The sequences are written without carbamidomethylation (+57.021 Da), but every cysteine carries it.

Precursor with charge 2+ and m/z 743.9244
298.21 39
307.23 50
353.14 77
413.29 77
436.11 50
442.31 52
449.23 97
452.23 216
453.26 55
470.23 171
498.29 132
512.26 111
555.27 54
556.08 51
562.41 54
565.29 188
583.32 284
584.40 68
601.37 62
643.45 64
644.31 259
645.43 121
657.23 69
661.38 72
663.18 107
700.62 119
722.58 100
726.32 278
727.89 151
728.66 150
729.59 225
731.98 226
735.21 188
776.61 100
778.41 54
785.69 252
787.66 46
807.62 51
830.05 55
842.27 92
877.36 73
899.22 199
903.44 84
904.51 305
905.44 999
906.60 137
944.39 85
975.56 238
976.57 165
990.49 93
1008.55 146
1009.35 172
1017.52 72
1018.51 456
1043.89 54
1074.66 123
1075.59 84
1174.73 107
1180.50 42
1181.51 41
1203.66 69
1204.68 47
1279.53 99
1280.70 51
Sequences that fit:
1. SPVEVAQDVLAAVGK[+4.0251] [0.99]
Modified residues: a SILAC label on K15 | Elemental formula: C65H107[2H]4N17O22 | Theoretical neutral mass: 1485.8341 Da | Precursor mass error: +0.1 ppm | Share of listed intensity explained: 31% | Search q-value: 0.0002 | Protein match: Dehydrogenase/reductase SDR family member 7B (DHRS7B, Q6IAN0) | Protein positions: 268-282 | Protein's organism: Homo sapiens | Measured neutral mass: 1485.834 Da | Order not shown by the fragments: P2-V3, G14-K15
What each peak is:
* 904.51 = y9
* 583.32 = b6
* 975.56 = y10
* 565.29 = b6-18
* 735.21 = precursor-18^2
* 976.57 = y10+i
* 1074.66 = y11
* 700.62 = y14^2
* 512.26 = b5
* 776.61 = y8
* 1279.53 = b13
* 449.23 = y5
* 1075.59 = y11+i
* 413.29 = b4
* 661.38 = y7
* 1203.66 = y12
* 584.40 = b6+i
* 562.41 = y6
* 555.27 = a6
* 1280.70 = b13+i
* 307.23 = y3
* 1204.68 = y12+i
* 1180.50 = b12

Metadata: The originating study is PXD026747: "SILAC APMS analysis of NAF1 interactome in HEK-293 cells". Sample organism: Homo sapiens. Sample conditions: strain: Flp-In T-REx 293; material: cells; time: 3 h induction. Protein digestion was performed with trypsin. For these measurements the instrument was LTQ Orbitrap Elite. Expect fragment mass errors of up to 0.5 m/z.